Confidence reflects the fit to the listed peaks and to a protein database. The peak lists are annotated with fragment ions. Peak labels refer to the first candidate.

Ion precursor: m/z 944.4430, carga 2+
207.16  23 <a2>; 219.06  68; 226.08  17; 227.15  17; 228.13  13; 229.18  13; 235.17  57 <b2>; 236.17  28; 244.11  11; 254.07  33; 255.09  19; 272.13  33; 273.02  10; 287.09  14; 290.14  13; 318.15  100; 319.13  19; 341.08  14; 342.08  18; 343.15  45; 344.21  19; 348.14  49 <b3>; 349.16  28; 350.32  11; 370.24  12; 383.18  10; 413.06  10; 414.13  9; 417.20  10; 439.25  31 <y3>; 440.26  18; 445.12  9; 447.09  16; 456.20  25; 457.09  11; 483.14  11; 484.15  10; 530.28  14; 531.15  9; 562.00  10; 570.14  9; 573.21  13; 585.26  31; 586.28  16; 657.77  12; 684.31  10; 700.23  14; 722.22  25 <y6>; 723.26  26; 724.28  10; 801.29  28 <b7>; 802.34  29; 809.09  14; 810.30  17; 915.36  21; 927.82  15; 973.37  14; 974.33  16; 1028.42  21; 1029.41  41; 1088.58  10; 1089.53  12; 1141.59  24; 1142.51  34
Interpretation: AYLLNPEDYSPGETYR (prob. 0.90)
Mods: none | Formula: C85H122N20O29 | Monoisotopic mass: 1886.8687 Da | Error: +1.5 ppm | Share of listed intensity explained: 16% | Bond coverage: 5 of 15 | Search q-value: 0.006 | Source protein: Uncharacterized protein YfhH (yfhH, O31576) | Location: 48-63

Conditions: Species sampled: Bacillus subtilis subsp. subtilis NCIB 3610 = ATCC 6051 = DSM 10. The sample: strain: NCIB 3610; material: pellicle biofilm cells; time: 28 h. The digesting enzyme was trypsin. The data were collected using HCD fragmentation. Fragment m/z values are accurate only to about 0.5.